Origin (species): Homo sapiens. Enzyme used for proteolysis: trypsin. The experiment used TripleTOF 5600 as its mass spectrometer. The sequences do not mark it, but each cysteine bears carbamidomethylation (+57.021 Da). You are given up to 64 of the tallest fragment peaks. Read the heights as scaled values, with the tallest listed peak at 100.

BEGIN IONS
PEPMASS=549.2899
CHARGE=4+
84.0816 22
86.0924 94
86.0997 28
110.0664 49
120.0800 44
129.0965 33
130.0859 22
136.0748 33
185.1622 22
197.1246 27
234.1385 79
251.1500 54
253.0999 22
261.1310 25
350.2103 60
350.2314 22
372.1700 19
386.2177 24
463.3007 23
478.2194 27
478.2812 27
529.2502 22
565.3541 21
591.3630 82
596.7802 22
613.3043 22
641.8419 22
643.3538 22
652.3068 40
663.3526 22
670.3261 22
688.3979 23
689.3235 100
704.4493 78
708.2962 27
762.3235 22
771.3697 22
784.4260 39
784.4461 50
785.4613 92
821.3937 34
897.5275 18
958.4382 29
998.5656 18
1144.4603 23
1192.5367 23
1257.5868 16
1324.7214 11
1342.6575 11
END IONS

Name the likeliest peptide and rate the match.
IHVLQILGQSFHLTEEDSK
Assignment confidence: almost certain, 99%

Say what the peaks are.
{"y4": 478.2194, "y6": 708.2962, "y7": 821.3937, "y8": 958.4382, "y10": 1192.5367, "y10 2+": 596.7802, "y12 2+": 689.3235, "b2": 251.1500, "b4": 463.3007, "b5": 591.3630, "b6": 704.4493, "y1-NH3": 130.0859, "b14-H2O 2+": 785.4613, "int. SFH": 372.1700, "int. HVLQ": 478.2812, "K-NH3 immonium": 84.0816, "F immonium": 120.0800}